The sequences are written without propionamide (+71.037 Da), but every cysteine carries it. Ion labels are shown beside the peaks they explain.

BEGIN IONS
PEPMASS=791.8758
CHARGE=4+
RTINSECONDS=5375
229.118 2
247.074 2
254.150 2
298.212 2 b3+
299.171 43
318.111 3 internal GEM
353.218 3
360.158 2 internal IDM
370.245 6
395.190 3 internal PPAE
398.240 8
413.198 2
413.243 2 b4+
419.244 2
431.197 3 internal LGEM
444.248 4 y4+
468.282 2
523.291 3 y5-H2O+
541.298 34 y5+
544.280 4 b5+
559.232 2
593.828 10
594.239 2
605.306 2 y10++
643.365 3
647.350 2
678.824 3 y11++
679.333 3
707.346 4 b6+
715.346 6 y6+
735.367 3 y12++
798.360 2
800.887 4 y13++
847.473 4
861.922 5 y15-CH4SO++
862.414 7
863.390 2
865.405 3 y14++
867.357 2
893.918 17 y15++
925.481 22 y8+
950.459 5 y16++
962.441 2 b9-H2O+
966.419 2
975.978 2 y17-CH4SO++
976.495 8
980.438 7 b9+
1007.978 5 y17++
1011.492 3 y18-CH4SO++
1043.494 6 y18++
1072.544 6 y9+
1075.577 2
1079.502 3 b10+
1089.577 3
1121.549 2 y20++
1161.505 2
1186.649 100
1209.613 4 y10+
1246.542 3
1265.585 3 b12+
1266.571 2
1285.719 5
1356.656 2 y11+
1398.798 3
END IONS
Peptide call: ALIDMYSEGVADLGEMIM(ox)HFPLCPPAEK
Probability: 98%
Modifications: oxidation on M18
Theoretical neutral mass: 3163.4738 Da
Share of listed intensity explained: 43%
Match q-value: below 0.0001
Neutral mass: 3163.474 Da
Residues the ladder does not order: A1-I3, S7-E8, P21-L22, P25-K28
Probable second peptide in the scan: GQLVPLETVLDMLR (2+), giving b3+ 299.171, b4+ 398.240, y3+ 419.244, y5+ 647.350, y7+ 847.473, y10+ 1186.649, y11+ 1285.719, y12+ 1398.798

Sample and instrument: The sample was taken from Bos taurus. The sample: strain: German Holstein; material: kidney cortex and medulla; medium: total mixed ration, 15% crude protein. The peptides come from proteins digested with trypsin. The spectra were recorded on Q Exactive HF.